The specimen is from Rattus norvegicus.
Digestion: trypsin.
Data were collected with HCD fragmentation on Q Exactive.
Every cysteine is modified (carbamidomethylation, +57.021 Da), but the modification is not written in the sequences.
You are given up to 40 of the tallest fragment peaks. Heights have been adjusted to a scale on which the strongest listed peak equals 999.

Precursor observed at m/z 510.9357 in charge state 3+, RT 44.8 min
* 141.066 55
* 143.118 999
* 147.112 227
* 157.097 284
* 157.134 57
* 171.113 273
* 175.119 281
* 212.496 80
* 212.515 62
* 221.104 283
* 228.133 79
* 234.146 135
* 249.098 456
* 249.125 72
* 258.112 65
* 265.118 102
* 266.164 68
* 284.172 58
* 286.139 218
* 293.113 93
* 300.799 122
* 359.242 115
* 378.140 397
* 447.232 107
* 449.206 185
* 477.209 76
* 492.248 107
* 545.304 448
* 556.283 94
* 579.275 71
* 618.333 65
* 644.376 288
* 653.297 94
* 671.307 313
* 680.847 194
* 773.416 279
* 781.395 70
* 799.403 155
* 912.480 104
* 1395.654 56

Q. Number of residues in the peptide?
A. 14 residues.

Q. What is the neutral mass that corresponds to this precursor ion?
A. Result 1529.785 Da; calc: (m/z − 1.00728) × 3.

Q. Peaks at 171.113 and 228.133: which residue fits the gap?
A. The residue mass of glycine (G) is 57.021, which matches the gap of 57.020.

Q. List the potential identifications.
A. AVGVEYIKDGQSHK [near certain, 99%]

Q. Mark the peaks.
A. a2 (143.118), y1 (147.112), b2 (171.113), b3 (228.133), y2 (284.172), int(GVE) (286.139), y5 (556.283), y6-H2O (653.297), y6 (671.307), y12(2+) (680.847), y7-H2O (781.395), y7 (799.403), y8 (912.480)

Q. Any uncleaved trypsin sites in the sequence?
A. Uncut after K8; total 1.

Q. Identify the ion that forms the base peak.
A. At m/z 143.118: a2, corresponding to the first 2 residues (AV), charge 1+, minus CO.